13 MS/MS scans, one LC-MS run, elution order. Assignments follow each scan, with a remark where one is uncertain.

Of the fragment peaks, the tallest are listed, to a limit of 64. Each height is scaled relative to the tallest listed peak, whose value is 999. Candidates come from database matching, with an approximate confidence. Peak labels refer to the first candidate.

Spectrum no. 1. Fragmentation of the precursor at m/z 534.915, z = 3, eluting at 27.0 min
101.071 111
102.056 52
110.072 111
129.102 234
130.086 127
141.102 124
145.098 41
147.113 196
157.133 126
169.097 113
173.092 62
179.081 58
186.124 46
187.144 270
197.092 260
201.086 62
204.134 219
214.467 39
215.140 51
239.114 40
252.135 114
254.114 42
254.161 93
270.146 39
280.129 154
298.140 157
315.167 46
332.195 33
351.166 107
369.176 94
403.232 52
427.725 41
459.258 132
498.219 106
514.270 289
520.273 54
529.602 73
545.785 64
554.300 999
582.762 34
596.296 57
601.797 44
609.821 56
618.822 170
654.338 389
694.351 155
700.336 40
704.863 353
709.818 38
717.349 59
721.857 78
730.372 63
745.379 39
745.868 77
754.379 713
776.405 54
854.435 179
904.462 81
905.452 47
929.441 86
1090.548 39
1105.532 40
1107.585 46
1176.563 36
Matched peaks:
ion	m/z
y1-H2O+	129.102
y1+	147.113
y1-NH3+	130.086
a2+	157.133
H immonium	110.072
E immonium	102.056
y5+	700.336
y11++	709.818
b10++	582.762
Top candidate: ALTHNDNHFNYEK (uncertain)
Measured neutral mass: 1601.723 Da

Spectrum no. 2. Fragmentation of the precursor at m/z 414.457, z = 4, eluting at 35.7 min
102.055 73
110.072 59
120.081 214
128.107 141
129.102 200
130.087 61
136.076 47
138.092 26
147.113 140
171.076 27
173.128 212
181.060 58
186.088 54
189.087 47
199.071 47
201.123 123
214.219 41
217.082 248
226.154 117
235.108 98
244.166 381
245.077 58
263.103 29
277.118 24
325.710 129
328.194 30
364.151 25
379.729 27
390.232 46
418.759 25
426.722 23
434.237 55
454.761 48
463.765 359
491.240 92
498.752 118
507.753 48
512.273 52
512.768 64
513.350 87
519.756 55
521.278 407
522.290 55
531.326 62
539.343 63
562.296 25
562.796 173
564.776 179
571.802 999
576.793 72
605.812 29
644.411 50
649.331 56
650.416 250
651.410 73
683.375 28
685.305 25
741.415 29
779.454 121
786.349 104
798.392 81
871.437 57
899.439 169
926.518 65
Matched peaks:
ion	m/z
y1-H2O+	129.102
y1+	147.113
a2+	201.123
E immonium	102.055
y4+	539.343
y1-NH3+	130.087
H immonium	110.072
y12++	649.331
y11++	605.812
y10++	562.296
y7++	426.722
Top candidate: IDESSLTGESD(-h2o)HVRK (outside chance) or IDESSLTGE(-h2o)SDHVRK (outside chance) or IDESSLTGES(-h2o)DHVRK (outside chance)
These differ only in where the modification sits.
Measured neutral mass: 1653.799 Da

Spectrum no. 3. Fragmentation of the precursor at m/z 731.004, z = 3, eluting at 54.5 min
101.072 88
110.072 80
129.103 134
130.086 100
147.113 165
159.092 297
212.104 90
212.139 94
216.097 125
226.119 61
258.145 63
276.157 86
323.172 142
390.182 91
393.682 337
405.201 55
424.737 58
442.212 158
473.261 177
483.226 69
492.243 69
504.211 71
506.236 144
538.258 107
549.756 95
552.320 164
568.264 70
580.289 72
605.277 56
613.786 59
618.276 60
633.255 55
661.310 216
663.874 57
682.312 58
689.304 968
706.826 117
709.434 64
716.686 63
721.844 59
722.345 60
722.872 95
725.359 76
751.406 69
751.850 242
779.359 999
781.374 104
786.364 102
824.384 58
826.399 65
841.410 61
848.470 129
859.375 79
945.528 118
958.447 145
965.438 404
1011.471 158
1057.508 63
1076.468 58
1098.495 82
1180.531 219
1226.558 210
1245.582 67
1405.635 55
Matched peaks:
ion	m/z
y6+	779.359
b6+	689.304
y7+	965.438
b7++	393.682
W immonium	159.092
y12++	751.850
y9+	1180.531
a6+	661.310
b11+	1226.558
y1+	147.113
b8++	442.212
b9+	1011.471
b9++	506.236
int(PPQ)	323.172
y1-H2O+	129.103
b2+	216.097
b12++	706.826
b7+	786.364
y1-NH3+	130.086
b10++	549.756
y6++	390.182
int(PN)	212.104
Q immonium	101.072
y2+	276.157
b10+	1098.495
int(PNYE)	504.211
y4+	568.264
y7++	483.226
y2-H2O+	258.145
int(PQ)	226.119
b5+	618.276
b11++	613.786
y5+	682.312
y8-NH3+	1076.468
b11-NH3++	605.277
y3+	405.201
int(PNYEE)	633.255
y11+	1405.635
Top candidate: SQDRMAPPQSQWPNYEEK (secure)
Chemical formula: C94H139N27O32S
Measured neutral mass: 2189.990 Da

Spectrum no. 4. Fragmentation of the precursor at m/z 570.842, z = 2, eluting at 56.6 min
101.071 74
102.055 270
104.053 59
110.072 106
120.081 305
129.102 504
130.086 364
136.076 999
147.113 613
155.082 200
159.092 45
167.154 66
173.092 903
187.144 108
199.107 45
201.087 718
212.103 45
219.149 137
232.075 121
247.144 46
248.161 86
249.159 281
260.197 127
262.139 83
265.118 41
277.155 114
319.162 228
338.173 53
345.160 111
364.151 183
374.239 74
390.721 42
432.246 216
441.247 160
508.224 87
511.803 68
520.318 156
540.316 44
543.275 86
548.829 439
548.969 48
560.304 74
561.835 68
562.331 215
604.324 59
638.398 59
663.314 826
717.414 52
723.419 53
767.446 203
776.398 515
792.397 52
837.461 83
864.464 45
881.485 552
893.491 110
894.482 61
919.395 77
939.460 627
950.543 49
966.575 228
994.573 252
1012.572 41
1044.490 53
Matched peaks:
ion	m/z
y1+	147.113
b8+	881.485
y1-H2O+	129.102
y1-NH3+	130.086
E immonium	102.055
b9+	994.573
a9+	966.575
b8-H2O++	432.246
prec-NH3++	562.331
b7+	767.446
b8++	441.247
y9++	520.318
y2+	260.197
y3+	374.239
y9-NH3++	511.803
prec-H2O++	561.835
b6+	638.398
b2+	199.107
b8-NH3+	864.464
Top candidate: TPVRIAENLK (secure)
Chemical formula: C50H89N15O15
Measured neutral mass: 1139.669 Da
Specificity: one end was not made by the enzyme

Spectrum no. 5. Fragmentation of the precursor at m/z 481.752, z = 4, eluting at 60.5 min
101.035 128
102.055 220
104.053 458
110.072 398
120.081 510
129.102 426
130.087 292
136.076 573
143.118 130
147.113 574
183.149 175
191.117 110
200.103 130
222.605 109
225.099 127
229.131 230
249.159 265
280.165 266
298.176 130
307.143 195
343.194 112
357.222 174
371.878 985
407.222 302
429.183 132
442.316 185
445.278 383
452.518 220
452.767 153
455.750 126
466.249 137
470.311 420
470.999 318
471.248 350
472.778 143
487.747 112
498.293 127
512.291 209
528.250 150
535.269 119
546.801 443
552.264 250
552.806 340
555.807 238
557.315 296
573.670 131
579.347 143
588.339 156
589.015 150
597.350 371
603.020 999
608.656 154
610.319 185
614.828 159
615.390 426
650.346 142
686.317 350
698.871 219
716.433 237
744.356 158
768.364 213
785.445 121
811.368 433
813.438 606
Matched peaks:
ion	m/z
y10+++	371.878
y1+	147.113
b8+	811.368
y1-H2O+	129.102
int(RIIS)	470.311
H immonium	110.072
y10++	557.315
y1-NH3+	130.087
y13++	698.871
y3+	307.143
y11++	614.828
y17+++	608.656
b5+	528.250
y12++	650.346
y13+++	466.249
b4+	429.183
b1+	101.035
y4++	222.605
Top candidate: (carb)-GGDRVPADLRIISSHGCK (favoured)
Measured neutral mass: 1922.979 Da

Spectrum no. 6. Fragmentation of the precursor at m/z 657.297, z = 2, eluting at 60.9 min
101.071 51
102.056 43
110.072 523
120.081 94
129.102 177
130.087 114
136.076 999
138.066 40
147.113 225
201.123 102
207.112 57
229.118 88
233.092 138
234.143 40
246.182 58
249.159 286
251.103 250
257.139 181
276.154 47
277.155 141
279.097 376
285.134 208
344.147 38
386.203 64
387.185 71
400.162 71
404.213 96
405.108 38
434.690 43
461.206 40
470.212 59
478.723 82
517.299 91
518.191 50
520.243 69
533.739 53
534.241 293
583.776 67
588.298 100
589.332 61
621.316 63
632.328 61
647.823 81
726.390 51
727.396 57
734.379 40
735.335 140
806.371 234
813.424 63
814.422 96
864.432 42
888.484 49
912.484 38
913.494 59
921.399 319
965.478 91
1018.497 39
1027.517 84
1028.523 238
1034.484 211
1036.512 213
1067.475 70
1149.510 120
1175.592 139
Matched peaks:
ion	m/z
Y immonium	136.076
b2+	279.097
y8+	921.399
a2+	251.103
y7+	806.371
y1+	147.113
y9+	1034.484
y1-H2O+	129.102
y6+	735.335
y10+	1149.510
y1-NH3+	130.087
int(DL-CO)	201.123
y3+	404.213
y4+	517.299
int(DL)	229.118
y3-NH3+	387.185
y3-H2O+	386.203
y5+	632.328
Q immonium	101.071
y2+	276.154
E immonium	102.056
y8++	461.206
int(DLD)	344.147
int(DACD)	405.108
Top candidate: YDLDACDIQEK selected as M+1 (secure)
Chemical formula: C55H85N13O22S
Measured neutral mass: 1312.579 Da (M+1 peak)

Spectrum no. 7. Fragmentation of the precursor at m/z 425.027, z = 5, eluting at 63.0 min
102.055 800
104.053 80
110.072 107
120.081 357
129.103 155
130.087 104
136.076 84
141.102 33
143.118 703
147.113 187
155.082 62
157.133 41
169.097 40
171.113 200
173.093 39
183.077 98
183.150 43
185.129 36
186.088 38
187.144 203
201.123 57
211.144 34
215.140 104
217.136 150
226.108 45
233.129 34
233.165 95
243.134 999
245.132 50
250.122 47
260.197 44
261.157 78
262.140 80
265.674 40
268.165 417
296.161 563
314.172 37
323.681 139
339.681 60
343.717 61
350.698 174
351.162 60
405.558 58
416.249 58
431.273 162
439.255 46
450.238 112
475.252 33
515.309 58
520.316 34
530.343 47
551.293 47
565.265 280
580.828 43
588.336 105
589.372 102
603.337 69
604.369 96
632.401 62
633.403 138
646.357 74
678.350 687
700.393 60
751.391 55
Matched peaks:
ion	m/z
E immonium	102.055
F immonium	120.081
y1+	147.113
y4+	431.273
y1-H2O+	129.103
H immonium	110.072
y1-NH3+	130.087
y11+++	405.558
y5+	530.343
y10++	551.293
y8++	439.255
y5++	265.674
Top candidate: NVHINDNVLHSAFEVGARK selected as M+1 (uncertain)
Measured neutral mass: 2120.099 Da (M+1 peak)

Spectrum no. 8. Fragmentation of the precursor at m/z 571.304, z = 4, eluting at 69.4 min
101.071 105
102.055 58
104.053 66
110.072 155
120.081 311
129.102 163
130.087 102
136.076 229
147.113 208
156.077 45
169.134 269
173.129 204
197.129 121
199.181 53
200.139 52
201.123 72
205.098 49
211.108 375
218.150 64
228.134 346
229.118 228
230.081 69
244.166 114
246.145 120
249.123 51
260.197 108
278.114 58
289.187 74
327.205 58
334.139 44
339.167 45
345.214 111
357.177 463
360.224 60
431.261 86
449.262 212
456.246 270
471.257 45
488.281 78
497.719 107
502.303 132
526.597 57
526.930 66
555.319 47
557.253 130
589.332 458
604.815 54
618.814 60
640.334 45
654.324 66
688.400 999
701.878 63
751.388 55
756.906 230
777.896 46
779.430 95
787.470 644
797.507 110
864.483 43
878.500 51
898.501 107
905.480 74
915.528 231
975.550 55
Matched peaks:
ion	m/z
F immonium	120.081
a2+	169.134
Y immonium	136.076
y1+	147.113
y1-H2O+	129.102
H immonium	110.072
b2+	197.129
y4++	244.166
y2+	260.197
Q immonium	101.071
y1-NH3+	130.087
y6+	779.430
y8++	488.281
y17++	905.480
b13++	654.324
b12++	618.814
E immonium	102.055
y8+	975.550
y7+	878.500
int(FEG)	334.139
Top candidate: PVFEGAEGGRVHAPVEYVQIK (probable)
Chemical formula: C104H160N28O30
Measured neutral mass: 2281.187 Da
Specificity: one end was not made by the enzyme

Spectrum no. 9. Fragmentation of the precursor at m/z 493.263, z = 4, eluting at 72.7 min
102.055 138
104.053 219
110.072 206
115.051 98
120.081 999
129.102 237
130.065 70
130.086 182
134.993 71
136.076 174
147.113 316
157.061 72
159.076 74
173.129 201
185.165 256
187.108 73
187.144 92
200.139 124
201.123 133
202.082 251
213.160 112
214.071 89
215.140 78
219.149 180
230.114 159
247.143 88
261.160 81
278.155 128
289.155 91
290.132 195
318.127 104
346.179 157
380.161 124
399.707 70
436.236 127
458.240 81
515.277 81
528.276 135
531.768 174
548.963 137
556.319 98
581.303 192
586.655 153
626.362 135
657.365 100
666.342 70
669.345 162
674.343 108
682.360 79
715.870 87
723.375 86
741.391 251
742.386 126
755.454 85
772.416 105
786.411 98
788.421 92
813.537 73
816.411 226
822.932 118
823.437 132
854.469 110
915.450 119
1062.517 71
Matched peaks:
ion	m/z
F immonium	120.081
y1+	147.113
y7+	741.391
y1-H2O+	129.102
b7+	816.411
H immonium	110.072
y1-NH3+	130.086
b6+	669.345
y10++	528.276
y6+	626.362
y2-NH3+	201.123
y2-H2O+	200.139
y8+	854.469
b2+	115.051
a7+	788.421
y7-H2O+	723.375
b8++	458.240
b7-H2O++	399.707
Top candidate: GGPRVW(ox)FVSNIDGTHIAK (outside chance) or GGP(ox)RVWFVSNIDGTHIAK (outside chance)
These differ only in where the modification sits.
Measured neutral mass: 1969.023 Da

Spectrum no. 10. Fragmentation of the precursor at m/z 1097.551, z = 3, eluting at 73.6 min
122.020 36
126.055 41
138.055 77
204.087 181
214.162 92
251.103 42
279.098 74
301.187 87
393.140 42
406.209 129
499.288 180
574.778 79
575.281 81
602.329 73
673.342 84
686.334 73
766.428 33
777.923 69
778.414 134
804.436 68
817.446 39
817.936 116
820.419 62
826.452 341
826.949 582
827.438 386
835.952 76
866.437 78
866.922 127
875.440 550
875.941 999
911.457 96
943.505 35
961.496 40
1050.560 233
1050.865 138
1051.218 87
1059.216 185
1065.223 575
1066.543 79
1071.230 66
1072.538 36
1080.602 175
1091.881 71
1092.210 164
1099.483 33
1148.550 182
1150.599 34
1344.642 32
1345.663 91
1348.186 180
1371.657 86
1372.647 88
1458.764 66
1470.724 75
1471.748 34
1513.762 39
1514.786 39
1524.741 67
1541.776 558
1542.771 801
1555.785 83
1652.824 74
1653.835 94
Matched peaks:
ion	m/z
y16++ M+1	875.941
b14+ M+1	1542.771
y16-H3PO4++ M+1	826.949
b14+	1541.776
y16++	875.440
y16-H3PO4++	826.452
y10-H3PO4+	1050.560
y10+	1148.550
y5+	499.288
prec-NH3+++ M+1	1092.210
int(PPPN)	406.209
y16-NH3++	866.922
y15+ M+1	1653.835
y3+	301.187
b12+	1371.657
y14+	1555.785
y10++ M+1	575.281
y10++	574.778
y16-H2O++	866.437
b13+	1470.724
y15+	1652.824
b2+	279.098
int(PPPNPV)	602.329
b12++	686.334
prec-NH3+++	1091.881
y15-H3PO4++	777.923
b14-NH3+	1524.741
a2+	251.103
b3+	393.140
b8+	943.505
y12+	1344.642
Top candidate: DYNPLLARQGQDVAPPPNPVPQRTS(ph)PTGPK (favoured) or DYNPLLARQGQDVAPPPNPVPQRT(ph)SPTGPK (outside chance)
These differ only in where the modification sits.
Measured neutral mass: 3289.631 Da

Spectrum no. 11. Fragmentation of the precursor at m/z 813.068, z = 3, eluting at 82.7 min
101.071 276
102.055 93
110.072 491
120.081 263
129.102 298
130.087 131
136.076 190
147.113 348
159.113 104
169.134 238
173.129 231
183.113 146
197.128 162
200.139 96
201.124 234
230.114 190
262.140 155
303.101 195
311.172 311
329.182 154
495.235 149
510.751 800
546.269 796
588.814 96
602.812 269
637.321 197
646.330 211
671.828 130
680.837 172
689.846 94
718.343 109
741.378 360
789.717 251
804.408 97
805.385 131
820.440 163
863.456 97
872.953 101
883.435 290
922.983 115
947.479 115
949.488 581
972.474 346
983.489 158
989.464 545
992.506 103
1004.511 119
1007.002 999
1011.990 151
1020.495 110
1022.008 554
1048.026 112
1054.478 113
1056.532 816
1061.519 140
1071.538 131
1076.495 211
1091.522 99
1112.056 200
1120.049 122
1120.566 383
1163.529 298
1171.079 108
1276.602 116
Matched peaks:
ion	m/z
b10+	989.464
y1+	147.113
y1-H2O+	129.102
y12+	1163.529
Q immonium	101.071
y11+	1076.495
y7++	329.182
y10++	495.235
y1-NH3+	130.087
y8+	804.408
Top candidate: DPSTSTVTSLAVNSSQGM(ox)DGGPAIK selected as M+1 (uncertain)
Measured neutral mass: 2436.182 Da (M+1 peak)

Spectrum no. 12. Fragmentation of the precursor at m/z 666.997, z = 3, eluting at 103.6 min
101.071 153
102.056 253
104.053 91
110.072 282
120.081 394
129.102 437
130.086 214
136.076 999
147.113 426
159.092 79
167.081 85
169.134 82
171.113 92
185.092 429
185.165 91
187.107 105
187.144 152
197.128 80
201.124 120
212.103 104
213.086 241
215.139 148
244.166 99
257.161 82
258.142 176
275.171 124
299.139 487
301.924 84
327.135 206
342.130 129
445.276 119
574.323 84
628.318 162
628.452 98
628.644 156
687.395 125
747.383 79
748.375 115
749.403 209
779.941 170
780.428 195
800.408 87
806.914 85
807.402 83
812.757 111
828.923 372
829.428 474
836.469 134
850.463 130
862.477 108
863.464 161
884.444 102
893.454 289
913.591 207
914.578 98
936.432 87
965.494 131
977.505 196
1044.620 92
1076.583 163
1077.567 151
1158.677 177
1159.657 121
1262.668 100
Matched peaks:
ion	m/z
Y immonium	136.076
y14++ M+1	829.428
y1-H2O+	129.102
a2+	185.092
y1+	147.113
y14++	828.923
y15++	893.454
E immonium	102.056
b2+	213.086
y1-NH3+	130.086
y2-NH3+	258.142
y16+++	628.318
Q immonium	101.071
y8+	965.494
y7+	850.463
b3+	342.130
y6+	687.395
y2+	275.171
y4+	445.276
y15-H2O++	884.444
y13++	800.408
y5+	574.323
y2-H2O+	257.161
Top candidate: DPEGCYRLVDYLEGIQK selected as M+1 (secure)
Chemical formula: C88H136N22O29S
Measured neutral mass: 1997.969 Da (M+1 peak)

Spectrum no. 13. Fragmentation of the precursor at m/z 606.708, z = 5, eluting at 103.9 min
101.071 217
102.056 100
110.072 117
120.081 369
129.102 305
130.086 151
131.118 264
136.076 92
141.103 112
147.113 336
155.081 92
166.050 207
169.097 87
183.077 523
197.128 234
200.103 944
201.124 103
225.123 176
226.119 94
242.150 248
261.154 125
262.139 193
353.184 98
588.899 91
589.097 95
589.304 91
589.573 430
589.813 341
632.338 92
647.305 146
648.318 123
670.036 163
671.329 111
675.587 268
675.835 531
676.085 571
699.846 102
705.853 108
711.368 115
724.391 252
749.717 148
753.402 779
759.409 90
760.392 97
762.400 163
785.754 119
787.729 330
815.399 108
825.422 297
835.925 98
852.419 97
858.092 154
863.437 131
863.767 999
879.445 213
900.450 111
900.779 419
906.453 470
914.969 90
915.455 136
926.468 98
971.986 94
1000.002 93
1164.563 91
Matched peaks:
ion	m/z
y21+++	863.767
b2+	200.103
y12-H2O++	753.402
b2-NH3+	183.077
y22+++	906.453
F immonium	120.081
y1+	147.113
y19+++	787.729
y1-H2O+	129.102
y20+++	825.422
int(QL)	242.150
Q immonium	101.071
y14++	879.445
y2+	262.139
y12++	762.400
y1-NH3+	130.086
y18+++	749.717
y5+	647.305
H immonium	110.072
y17+++	711.368
b12-H2O++	671.329
y11++	705.853
E immonium	102.056
y13++	835.925
y6+	760.392
y10-H2O++	632.338
y15++	914.969
Top candidate: AQLQDLNDRFASFIERVHELEQQN(deam)K (probable) or AQLQDLNDRFASFIERVHELEQQ(deam)NK (outside chance)
These differ only in where the modification sits.
Chemical formula: C131H205N39O44
Measured neutral mass: 3028.504 Da

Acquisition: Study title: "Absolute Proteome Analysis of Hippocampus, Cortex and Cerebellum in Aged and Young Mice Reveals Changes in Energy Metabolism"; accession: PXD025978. The sample analysed here came from Mus musculus. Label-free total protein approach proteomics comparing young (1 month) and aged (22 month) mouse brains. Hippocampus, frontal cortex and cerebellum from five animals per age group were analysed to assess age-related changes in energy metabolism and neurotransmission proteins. Sample conditions: strain: C57BL/10J; extract: SDS lysate, MED FASP LysC and trypsin digest. Digestion was done with trypsin. MS2 spectra: HCD, acquired on Q Exactive HF.